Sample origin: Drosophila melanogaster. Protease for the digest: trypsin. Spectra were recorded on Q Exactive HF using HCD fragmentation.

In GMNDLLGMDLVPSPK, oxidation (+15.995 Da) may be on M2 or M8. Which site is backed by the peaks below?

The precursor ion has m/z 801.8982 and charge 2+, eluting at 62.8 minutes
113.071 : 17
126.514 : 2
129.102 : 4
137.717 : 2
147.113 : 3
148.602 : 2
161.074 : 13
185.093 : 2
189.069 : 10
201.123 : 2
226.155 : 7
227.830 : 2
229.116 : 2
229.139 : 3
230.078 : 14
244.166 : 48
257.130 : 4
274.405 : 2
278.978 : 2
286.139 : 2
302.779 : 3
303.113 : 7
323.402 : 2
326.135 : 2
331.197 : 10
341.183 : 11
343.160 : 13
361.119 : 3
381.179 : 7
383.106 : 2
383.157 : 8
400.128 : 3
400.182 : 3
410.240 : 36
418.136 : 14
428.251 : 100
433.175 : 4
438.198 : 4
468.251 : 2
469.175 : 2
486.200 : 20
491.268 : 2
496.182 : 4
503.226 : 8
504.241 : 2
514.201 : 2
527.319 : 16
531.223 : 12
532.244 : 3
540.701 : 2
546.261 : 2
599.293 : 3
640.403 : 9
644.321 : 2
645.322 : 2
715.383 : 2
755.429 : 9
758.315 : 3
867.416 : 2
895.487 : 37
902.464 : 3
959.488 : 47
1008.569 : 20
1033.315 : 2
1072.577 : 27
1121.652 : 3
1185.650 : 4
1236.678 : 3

M8 is the site: GMNDLLGM[+15.9949]DLVPSPK. It is M8, and not M2, that fits b4 at 418.136, y9 at 959.488 and y10 at 1072.577.

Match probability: 99%
Labelled peaks:
y1-H2O 129.102
y1 147.113
a2 161.074
internal PS 185.093
b2 189.069
internal DL-CO 201.123
y2-H2O 226.155
internal DL 229.116
internal ND 230.078
y2 244.166
b3 303.113
y3 331.197
internal NDL 343.160
internal MND 361.119
b4-H2O 400.128
y4-H2O 410.240
b4 418.136
y4 428.251
internal LGM[+15.9949]D 433.175
a5 503.226
b5-NH3 514.201
y5 527.319
b5 531.223
y6 640.403
y7 755.429
y9-CH4SO 895.487
y8 902.464
y9 959.488
y10-CH4SO 1008.569
y10 1072.577
y11-CH4SO 1121.652
y11 1185.650
y12-CH4SO 1236.678